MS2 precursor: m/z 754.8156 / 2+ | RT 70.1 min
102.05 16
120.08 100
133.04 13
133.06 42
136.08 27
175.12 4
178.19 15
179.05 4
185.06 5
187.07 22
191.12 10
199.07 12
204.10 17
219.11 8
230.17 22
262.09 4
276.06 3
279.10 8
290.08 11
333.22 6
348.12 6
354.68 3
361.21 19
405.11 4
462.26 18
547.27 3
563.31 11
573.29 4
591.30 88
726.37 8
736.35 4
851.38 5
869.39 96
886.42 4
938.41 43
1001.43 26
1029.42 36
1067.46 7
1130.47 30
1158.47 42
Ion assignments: y1 = 133.06; y2 = 204.10; b1 = 361.21; b2 = 462.26; b3 = 591.30; b5 = 869.39; b6 = 1029.42; b7 = 1158.47; y2-NH3 = 187.07; b3-H2O = 573.29; b4-H2O = 736.35; b5-H2O = 851.38; a1 = 333.22; a3 = 563.31; a6 = 1001.43; a7 = 1130.47; int(FA-CO) = 191.12; int(FA) = 219.11; int(C(+57.02)E-CO) = 262.09; int(DC(+57.02)) = 276.06; int(YD) = 279.10; int(C(+57.02)E) = 290.08; int(DC(+57.02)E) = 405.11; Imm-E = 102.05; Imm-F = 120.08; Imm-C(cam) = 133.04; Imm-Y = 136.08; whole tag = 230.17
Proposed peptides:
- (+229.16)-MTEYDC(+57.02)EFAN (very strong, 99%)
Theoretical neutral mass: 1507.6162 Da | Bonds covered: 8 of 9 | Protein: Dermatopontin (DPT, Q07507) | Protein positions: 191-200 | Organism: Homo sapiens | Termini: one end was not made by the enzyme | Order not fixed by the main ion series: Y4-D5

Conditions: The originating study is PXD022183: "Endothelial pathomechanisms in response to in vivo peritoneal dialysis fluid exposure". The material is from Homo sapiens. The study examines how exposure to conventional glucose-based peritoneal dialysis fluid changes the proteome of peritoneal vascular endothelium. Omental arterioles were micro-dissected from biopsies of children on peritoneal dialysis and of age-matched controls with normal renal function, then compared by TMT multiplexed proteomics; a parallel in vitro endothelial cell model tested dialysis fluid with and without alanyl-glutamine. Digestion: trypsin. MS instrument: Q Exactive | fragmentation: HCD.